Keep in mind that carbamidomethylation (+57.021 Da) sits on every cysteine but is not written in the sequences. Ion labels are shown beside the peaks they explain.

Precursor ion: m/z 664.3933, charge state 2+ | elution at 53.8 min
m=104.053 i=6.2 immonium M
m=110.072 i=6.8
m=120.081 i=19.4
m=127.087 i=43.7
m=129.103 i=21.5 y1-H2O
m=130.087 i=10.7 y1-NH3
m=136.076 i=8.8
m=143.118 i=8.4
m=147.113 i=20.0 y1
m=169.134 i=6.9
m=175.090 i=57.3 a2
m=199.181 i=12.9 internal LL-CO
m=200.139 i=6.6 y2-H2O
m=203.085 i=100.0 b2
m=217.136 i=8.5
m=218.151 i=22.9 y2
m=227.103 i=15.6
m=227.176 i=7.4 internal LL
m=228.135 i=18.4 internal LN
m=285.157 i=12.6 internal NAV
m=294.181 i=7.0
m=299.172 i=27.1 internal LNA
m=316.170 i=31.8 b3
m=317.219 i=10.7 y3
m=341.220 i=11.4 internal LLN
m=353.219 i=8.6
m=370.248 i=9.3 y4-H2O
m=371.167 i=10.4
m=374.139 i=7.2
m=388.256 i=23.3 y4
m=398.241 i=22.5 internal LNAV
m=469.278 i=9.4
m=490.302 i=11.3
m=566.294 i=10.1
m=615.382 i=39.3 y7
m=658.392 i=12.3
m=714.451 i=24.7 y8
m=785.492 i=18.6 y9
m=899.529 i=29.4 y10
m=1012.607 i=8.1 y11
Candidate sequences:
  AMLLNAVGGIAVAK (0.99)
Modifications: none
Formula: C59H106N16O16S
Theoretical neutral mass: 1326.7693 Da
Bond coverage: 10 of 13
From protein: Glycine reductase complex protein GrdD (grdD, S5ZS10)

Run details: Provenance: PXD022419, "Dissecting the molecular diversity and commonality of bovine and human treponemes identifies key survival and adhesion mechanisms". Recorded for this sample: organism: Treponema pedis; material: cell pellet. Digestion protease: trypsin. Acquisition instrument: Q Exactive.